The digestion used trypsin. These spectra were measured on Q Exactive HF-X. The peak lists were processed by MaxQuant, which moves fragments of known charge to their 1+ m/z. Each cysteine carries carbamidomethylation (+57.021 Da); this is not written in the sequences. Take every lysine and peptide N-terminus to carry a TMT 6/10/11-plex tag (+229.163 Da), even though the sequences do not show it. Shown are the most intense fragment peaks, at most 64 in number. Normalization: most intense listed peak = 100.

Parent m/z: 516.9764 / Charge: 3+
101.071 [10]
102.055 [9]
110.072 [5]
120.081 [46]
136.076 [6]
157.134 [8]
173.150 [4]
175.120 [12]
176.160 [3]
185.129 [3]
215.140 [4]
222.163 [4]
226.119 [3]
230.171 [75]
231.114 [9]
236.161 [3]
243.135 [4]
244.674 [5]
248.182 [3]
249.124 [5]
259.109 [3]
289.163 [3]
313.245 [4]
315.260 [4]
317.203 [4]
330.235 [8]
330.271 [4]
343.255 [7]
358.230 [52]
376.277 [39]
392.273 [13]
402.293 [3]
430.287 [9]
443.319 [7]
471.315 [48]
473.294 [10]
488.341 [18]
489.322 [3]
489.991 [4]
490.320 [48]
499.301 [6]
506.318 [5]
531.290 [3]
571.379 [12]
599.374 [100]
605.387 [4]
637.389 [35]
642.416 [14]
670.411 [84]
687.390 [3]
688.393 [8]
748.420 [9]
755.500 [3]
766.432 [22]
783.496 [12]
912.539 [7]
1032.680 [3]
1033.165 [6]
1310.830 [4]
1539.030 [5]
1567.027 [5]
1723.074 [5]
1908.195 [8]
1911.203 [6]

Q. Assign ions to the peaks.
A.
ion	m/z
y1	376.277
y2	490.320
y3	637.389
y4	766.432
b1	358.230
b2	471.315
b3	599.374
b4	670.411
b5	783.496
b6	912.539
y2-NH3	473.294
y4-H2O	748.420
a1	330.235
a2	443.319
a3	571.379
a4	642.416
a5	755.500
int. AI-CO	157.134
int. AI	185.129
int. IE-CO	215.140
int. IE	243.135
immonium Q	101.071
immonium E	102.055
immonium F	120.081
intact tag	230.171

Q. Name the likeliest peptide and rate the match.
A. QLQAIEFNK
Reliability: near certain

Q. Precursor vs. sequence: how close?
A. Error in ppm: -0.2 (calculated m/z 516.9765).

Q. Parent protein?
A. Signal recognition particle subunit SRP72 (SRP72, O76094), residues 302 to 310.

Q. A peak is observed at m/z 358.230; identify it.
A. The peak at m/z 358.230 comes from b1, that is, the first residue (Q), charge 1+.